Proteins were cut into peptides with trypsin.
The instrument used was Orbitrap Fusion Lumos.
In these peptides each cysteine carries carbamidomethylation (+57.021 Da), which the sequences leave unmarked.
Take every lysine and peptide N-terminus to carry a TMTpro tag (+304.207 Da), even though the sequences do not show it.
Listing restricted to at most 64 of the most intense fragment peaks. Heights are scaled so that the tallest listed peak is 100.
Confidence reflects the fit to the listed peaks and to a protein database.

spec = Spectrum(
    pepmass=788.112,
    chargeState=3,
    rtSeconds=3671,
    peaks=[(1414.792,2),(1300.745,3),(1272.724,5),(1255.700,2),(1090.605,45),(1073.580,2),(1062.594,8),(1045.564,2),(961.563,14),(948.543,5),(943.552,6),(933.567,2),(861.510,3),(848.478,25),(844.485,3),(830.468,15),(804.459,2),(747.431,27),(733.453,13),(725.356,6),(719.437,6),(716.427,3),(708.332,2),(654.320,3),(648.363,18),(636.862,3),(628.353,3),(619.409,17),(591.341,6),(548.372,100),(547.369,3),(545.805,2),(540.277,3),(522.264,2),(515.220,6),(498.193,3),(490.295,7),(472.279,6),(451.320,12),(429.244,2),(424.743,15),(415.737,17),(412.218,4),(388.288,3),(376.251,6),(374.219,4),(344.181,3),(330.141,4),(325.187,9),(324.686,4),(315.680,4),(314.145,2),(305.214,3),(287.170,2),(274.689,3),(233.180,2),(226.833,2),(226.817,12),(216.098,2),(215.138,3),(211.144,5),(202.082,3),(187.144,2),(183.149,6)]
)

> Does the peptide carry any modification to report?
Negative.

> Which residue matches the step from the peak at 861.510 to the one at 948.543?
Measured gap 87.033 versus residue mass 87.032: a match to serine (S).

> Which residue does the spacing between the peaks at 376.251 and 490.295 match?
The interval measures 114.044 and matches asparagine (N), residue mass 114.043.

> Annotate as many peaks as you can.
{"y1": 451.32, "y2": 548.37, "y2²⁺": 274.69, "y3": 619.41, "y4": 733.45, "y5": 861.51, "y6": 948.54, "y7": 1062.59, "y9": 1272.72, "y9²⁺": 636.86, "b1": 376.25, "b2": 490.30, "b3": 591.34, "b4": 648.36, "b5": 747.43, "b6": 848.48, "b7": 961.56, "b8": 1090.61, "b10": 1300.75, "b11": 1414.79, "y4-NH3": 716.43, "y5-NH3": 844.49, "y7-NH3": 1045.56, "y9-NH3": 1255.70, "y9-NH3²⁺": 628.35, "b2-H2O": 472.28, "b6-H2O": 830.47, "b7-H2O": 943.55, "b8-NH3": 1073.58, "a5": 719.44, "a7": 933.57, "int. PI-CO": 183.15, "int. TL-CO": 187.14, "int. NS": 202.08, "int. PI": 211.14, "int. TL": 215.14, "int. NT": 216.10, "int. QNA": 314.15, "int. PIN": 325.19, "int. NSQ": 330.14, "int. TLE": 344.18, "int. PINS": 412.22, "int. PINSQ": 540.28, "int. PINSQN": 654.32, "tag ion": 305.21}

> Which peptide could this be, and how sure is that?
ANTGVTLEPINSQNAPK
Assignment confidence: high, 99%
Could also be: none

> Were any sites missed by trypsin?
Missed sites: 0.